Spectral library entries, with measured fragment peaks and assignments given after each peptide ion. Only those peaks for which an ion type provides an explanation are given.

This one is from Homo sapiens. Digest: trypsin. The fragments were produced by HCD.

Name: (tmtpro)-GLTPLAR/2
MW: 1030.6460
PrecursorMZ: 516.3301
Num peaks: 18
158.092 273 y1-NH3
175.119 999 y1
229.129 170 y2-NH3
282.181 115 int(PLA)
305.214 458 tag ion
342.213 75 y3-NH3
362.235 183 b1
439.265 360 y4-NH3
456.292 282 y4
475.319 214 b2
507.323 80 precursor-H2O²⁺
548.372 68 a3
557.338 93 y5
558.356 228 b3-H2O
576.367 564 b3
758.510 72 a5
786.502 208 b5
857.545 116 b6
P(correct): 0.98

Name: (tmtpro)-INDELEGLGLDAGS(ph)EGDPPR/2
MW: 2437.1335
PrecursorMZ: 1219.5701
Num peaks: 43
157.108 11 y1-H2O
158.092 19 y1-NH3
175.119 229 y1
195.113 12 int(PP)
254.161 12 y2-H2O
255.145 57 y2-NH3
272.171 44 y2
305.214 38 tag ion
351.213 72 y3-H2O
352.197 90 y3-NH3
369.223 999 y3
390.302 43 a1
418.297 71 b1
532.340 24 b2
541.271 19 y5
647.367 103 b3
670.313 23 y6
748.414 17 a4
776.409 75 b4
796.354 13 y8-H3PO4
861.498 13 a5
867.392 99 y9-H3PO4
889.492 60 b5
965.367 15 y9
982.420 11 y10-H3PO4
1018.535 88 b6
1075.556 51 b7
1152.521 19 y12-H3PO4
1160.645 19 a8
1170.583 441 precursor-H3PO4²⁺
1188.641 60 b8
1245.661 32 b9
1322.629 37 y14-H3PO4
1358.744 26 b10
1451.673 14 y15-H3PO4
1473.772 68 b11
1544.810 18 b12
1564.756 16 y16-H3PO4
1670.853 14 b14-H3PO4
1693.798 27 y17-H3PO4
1922.869 19 y19-H3PO4
1971.941 137 b17-H3PO4
2069.911 27 b17
P(correct): 0.99

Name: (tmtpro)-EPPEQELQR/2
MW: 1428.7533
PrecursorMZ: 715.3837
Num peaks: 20
158.092 103 y1-NH3
175.119 565 y1
286.150 78 y2-NH3
303.178 74 y2
305.214 175 tag ion
324.154 64 int(PPE)
355.161 71 int(PEQ)
406.261 130 a1
416.261 96 y3
434.256 485 b1
452.213 80 int(PPEQ)
498.757 92 y8²⁺
531.308 70 b2
581.254 148 int(PPEQE)
673.360 162 y5
757.403 79 b4
899.453 105 y7
979.482 155 y8-NH3
996.508 999 y8
1014.505 76 b6
P(correct): 0.99

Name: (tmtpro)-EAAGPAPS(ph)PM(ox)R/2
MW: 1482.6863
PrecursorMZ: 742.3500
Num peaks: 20
158.092 57 y1-NH3
175.119 214 y1
226.118 64 int(AGP)
305.213 78 tag ion
355.209 239 y3-CH4SO
406.261 56 a1
419.206 175 y3
434.256 166 b1
505.293 145 b2
548.335 37 a3
576.330 130 b3
585.280 88 y5-H3PO4
633.351 201 b4
693.360 999 precursor-H3PO4²⁺
710.348 203 precursor-CH4SO²⁺
730.403 43 b5
733.345 59 precursor-H2O²⁺
773.445 106 a6
801.441 309 b6
967.515 160 b8-H3PO4
P(correct): 0.99

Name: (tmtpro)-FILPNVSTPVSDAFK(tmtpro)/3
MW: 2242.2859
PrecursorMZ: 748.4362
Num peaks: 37
120.081 45 immonium F
169.133 211 int(PV-CO)
184.108 43 int(PN-CO)
197.128 113 int(PV)
203.066 24 int(SD)
212.103 240 int(PN)
266.149 60 int(PVS-H2O)
274.103 24 int(SDA)
284.160 37 int(PVS)
305.213 51 tag ion
311.171 46 int(PNV)
399.187 77 int(PVSD)
424.286 61 a1
451.319 280 y1
452.282 291 b1
470.223 36 int(PVSDA)
525.300 19 y7-H2O²⁺
534.305 61 y7²⁺
537.370 62 a2
565.365 466 b2
598.387 267 y2
650.455 50 a3
669.424 157 y3
678.449 999 b3
784.451 81 y4
853.474 25 y5-H2O
861.550 20 a5
871.482 252 y5
889.545 228 b5
960.619 26 a6
970.548 58 y6
988.611 68 b6
1057.636 23 b7-H2O
1067.602 244 y7
1075.644 36 b7
1158.681 43 b8-H2O
1176.691 39 b8
P(correct): 0.99